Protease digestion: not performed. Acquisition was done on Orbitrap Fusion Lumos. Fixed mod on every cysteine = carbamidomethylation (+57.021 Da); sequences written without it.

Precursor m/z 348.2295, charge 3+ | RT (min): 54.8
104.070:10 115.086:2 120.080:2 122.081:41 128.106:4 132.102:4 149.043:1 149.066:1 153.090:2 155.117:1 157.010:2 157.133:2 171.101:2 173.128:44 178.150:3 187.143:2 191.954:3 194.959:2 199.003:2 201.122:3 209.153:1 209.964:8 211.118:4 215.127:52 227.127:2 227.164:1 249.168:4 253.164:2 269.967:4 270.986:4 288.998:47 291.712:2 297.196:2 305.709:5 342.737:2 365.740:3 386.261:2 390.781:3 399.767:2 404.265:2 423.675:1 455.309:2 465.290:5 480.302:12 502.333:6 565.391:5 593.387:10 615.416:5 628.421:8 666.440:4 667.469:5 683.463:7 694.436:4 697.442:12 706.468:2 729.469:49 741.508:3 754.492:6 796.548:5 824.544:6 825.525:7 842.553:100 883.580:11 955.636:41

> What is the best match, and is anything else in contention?
SLARIRLTL
Confidence: 0.99

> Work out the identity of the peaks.
ion	m/z
y_7	842.553
a_2	173.128
y_8	955.636
b_6	697.442
y_7-NH3	825.525
y_4	502.333
y_6-NH3	754.492
y_7-H2O	824.544
y_5	615.416
y_1	132.102
b_2	201.122
y_6^2+	386.261

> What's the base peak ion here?
Identity of m/z 842.553: y_7 - the last 7 residues (ARIRLTL), charge 1+.